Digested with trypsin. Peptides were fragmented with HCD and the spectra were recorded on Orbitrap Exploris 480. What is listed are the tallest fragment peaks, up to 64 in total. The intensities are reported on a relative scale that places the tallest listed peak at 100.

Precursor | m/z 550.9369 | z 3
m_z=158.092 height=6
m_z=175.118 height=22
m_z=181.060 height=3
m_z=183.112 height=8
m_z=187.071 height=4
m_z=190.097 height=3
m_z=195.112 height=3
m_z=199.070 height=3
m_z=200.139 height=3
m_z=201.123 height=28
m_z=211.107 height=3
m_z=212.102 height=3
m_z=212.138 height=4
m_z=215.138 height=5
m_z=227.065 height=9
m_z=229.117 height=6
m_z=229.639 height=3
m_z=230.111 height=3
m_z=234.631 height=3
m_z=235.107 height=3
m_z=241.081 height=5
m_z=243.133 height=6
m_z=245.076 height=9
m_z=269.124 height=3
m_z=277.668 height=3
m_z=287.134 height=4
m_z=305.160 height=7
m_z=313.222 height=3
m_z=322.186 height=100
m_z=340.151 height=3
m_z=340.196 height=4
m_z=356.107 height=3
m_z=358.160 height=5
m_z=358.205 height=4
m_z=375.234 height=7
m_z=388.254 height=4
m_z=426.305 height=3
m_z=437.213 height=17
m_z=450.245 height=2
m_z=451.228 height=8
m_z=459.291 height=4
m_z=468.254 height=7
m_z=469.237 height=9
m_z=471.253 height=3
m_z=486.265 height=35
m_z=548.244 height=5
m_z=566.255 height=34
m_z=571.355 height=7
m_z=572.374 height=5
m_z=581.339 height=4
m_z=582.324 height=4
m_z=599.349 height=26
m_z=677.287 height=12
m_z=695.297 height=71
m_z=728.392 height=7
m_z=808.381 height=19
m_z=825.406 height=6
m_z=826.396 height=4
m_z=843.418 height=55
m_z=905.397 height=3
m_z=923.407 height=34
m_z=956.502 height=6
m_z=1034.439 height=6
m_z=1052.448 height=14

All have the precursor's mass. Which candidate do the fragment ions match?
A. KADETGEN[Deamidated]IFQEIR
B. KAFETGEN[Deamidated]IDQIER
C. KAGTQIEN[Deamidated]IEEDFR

C, that is, KAGTQIEN[Deamidated]IEEDFR. Matches among the b and y ions: 2 for A, 2 for B and 15 for C.

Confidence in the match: 0.99
Fragment ions: y1-17 (158.09); y1 (175.12); b2-17 (183.11); b2 (200.14); internal-N[Deamidated]I-28 (201.12); internal-TQ-18 (212.10); internal-IE-28 (215.14); internal-EN[Deamidated]-18 (227.07); internal-N[Deamidated]I (229.12); internal-TQ (230.11); b5-18^2+ (234.63); internal-IE (243.13); internal-EN[Deamidated] (245.08); internal-GTQ-18 (269.12); internal-GTQ (287.13); y2-17 (305.16); y2 (322.19); internal-IEN[Deamidated]-18 (340.15); b4-18 (340.20); internal-IEN[Deamidated] (358.16); b4 (358.21); y3 (437.21); b5-18 (468.25); b5-17 (469.24); b5 (486.27); y4-18 (548.24); y4 (566.26); a6 (571.36); b6-18 (581.34); b6-17 (582.32); b6 (599.35); y5-18 (677.29); y5 (695.30); b7 (728.39); y6 (808.38); b8-18 (825.41); b8-17 (826.40); b8 (843.42); y7-18 (905.40); y7 (923.41); b9 (956.50); y8-18 (1034.44); y8 (1052.45)